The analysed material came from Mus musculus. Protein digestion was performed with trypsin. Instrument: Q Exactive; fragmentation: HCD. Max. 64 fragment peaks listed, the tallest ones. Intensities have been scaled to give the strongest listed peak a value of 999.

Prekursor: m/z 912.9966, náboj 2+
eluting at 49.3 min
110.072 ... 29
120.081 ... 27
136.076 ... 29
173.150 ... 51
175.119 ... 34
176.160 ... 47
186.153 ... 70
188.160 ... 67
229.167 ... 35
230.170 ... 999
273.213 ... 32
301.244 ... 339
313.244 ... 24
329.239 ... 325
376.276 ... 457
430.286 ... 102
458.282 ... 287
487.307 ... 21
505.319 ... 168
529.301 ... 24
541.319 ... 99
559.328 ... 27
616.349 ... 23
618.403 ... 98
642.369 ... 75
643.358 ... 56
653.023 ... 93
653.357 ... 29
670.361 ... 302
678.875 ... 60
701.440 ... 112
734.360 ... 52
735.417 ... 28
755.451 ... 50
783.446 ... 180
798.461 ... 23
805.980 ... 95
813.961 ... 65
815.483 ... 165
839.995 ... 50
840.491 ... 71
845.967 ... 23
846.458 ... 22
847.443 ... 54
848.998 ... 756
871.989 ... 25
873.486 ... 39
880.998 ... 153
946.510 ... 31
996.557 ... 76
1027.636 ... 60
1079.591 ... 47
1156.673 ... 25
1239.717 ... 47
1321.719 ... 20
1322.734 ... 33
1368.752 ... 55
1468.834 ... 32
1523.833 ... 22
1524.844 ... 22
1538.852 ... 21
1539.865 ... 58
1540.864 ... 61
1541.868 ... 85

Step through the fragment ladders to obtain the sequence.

Converting the precursor at m/z 912.9966 (2+) to neutral mass gives 1823.979 Da.

Stepping through the y ions from the C-terminus, beginning from water plus a proton (19.018):
y1 376.276: +357.258 = K(+229.16)
y2 505.319: +129.043 = E
y3 618.403: +113.084 = L/I
MH+ minus the last y ion: 1206.58 = a gap of unknown composition

For the b series, read from the N-terminus and start from a proton (1.007):
b1 329.239: +328.232 = V with the terminal +229.16
b2 458.282: +129.043 = E
b4 734.360: +276.078 = perhaps E + M(+15.99) (order unknown)
b5 847.443: +113.083 = L/I
b6 946.510: +99.067 = V

Joining the ladders at b 946.510 and y 618.403: 261.08 = perhaps C(+57.02) + T, or M(+15.99) + N (order unknown)

The steps fix [TMT6plex]-VE<276.078>LV<261.08>LEK[TMT6plex], where a mass stands for residues that they leave open. L stands for leucine or isoleucine, which have the same mass.

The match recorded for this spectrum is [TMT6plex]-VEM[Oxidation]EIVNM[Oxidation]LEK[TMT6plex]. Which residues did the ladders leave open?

276.078 = M[Oxidation]E (calculated 276.078)
261.08 = NM[Oxidation] (calculated 261.078)
Peptide mass: 1823.978 Da (calculated).

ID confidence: 99%
Ions assigned:
* 230.17 = tag ion
* 376.28 = y1
* 301.24 = a1
* 329.24 = b1
* 670.36 = b4-CH4SO
* 458.28 = b2
* 783.45 = b5-CH4SO
* 505.32 = y2
* 815.48 = y5-CH4SO
* 881.00 = precursor-CH4SO++
* 701.44 = y4-CH4SO
* 430.29 = a2
* 541.32 = b3-CH4SO
* 618.40 = y3
* 996.56 = b7-CH4SO
* 1027.64 = y7-CH4SO
* 847.44 = b5
* 734.36 = b4
* 946.51 = b6
* 1156.67 = y8-CH4SO
* 487.31 = y2-H2O